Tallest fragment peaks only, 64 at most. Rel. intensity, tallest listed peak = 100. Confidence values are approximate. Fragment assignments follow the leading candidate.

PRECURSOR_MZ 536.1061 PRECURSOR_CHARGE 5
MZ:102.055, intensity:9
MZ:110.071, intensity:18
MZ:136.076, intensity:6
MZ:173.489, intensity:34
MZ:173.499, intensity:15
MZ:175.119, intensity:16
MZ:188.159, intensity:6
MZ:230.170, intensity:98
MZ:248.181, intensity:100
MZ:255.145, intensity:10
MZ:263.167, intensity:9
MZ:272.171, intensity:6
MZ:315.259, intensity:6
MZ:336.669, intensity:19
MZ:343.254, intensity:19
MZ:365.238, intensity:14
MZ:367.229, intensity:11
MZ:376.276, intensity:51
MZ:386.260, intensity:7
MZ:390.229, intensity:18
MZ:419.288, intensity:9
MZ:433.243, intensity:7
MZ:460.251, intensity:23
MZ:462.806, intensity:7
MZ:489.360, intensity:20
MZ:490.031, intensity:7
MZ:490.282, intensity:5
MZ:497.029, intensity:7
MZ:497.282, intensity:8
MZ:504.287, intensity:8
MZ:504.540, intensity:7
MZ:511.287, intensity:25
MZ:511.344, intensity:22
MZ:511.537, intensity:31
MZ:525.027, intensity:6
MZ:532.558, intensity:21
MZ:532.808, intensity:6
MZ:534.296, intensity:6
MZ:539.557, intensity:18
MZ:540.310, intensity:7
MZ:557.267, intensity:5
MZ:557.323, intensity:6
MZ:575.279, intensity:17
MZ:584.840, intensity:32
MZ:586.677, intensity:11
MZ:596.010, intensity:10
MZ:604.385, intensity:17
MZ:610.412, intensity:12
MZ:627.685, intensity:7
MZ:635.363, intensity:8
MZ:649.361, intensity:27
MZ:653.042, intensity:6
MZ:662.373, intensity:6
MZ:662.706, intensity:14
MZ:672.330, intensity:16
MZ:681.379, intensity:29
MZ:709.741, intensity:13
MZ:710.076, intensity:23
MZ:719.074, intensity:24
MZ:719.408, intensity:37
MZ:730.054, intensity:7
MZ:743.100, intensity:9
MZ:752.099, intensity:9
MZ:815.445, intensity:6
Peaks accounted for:
* 102.055 = E immonium
* 110.071 = H immonium
* 230.170 = cleaved tag
* 367.229 = b1+
* 376.276 = y1+
* 390.229 = b6+++
* 419.288 = b3++
* 433.243 = b7+++
* 462.806 = b4++
* 489.360 = y2+
* 584.840 = b6++
* 596.010 = b9+++
* 604.385 = y3+
* 649.361 = b7++
* 730.054 = b13+++
Proposed peptide: [+229.1629]-HLK[+229.1629]SEDEMK[+229.1629]ASEDLK[+229.1629]
Estimated confidence: 99%
Theoretical neutral mass: 2675.4975 Da | Mass error: -1.3 ppm | Explained intensity: 32% | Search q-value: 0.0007 | Measured neutral mass: 2675.494 Da | Order not fixed by the main ion series: L2-K3, E5-D6, M8-K9, A10-E12

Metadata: Sample source (organism): Sus scrofa domesticus. The sample: strain: Large White; material: myocardial tissue. The protein sample was treated with trypsin for digestion. Fragmentation: HCD; instrument: Orbitrap Fusion.